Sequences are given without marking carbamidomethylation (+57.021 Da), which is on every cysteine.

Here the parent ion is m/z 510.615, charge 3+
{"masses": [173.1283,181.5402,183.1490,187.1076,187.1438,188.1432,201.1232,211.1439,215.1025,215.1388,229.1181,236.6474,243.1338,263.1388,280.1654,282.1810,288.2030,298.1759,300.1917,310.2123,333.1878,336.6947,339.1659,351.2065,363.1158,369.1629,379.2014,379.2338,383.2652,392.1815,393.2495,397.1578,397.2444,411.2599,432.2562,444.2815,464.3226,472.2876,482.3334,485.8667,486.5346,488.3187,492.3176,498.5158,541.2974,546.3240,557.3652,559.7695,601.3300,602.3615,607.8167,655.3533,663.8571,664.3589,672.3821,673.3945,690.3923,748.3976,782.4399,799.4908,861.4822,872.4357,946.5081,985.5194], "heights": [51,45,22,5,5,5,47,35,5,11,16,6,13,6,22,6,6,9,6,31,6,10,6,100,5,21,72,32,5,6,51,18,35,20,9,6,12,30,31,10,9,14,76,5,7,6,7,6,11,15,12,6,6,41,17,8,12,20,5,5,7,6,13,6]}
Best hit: EVQLAQIFEPLSR
Chance of being right: 0.90
Formula: C69H112N18O21; Monoisotopic mass: 1528.8249 Da; Matched intensity: 13%; Bond coverage: 6 of 12; Source protein: Sister chromatid cohesion protein PDS5 homolog A (PDS5A, Q29RF7)
Ion assignments:
ion	m/z
a(2)	201.1232
y(4)	472.2876
y(6)	748.3976
b(2)	229.1181
y(5)	601.3300
b(5)	541.2974
y(7)	861.4822
y(4) 2+	236.6474
b(3)-H2O	339.1659
b(7)	782.4399

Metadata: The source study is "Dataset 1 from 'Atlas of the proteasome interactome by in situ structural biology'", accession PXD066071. organism=Homo sapiens. Recorded for this sample: treatment: in situ SDA crosslinking with UV; fraction: SEC fraction 8. Digestion protease: trypsin. Acquisition was done on Orbitrap Eclipse.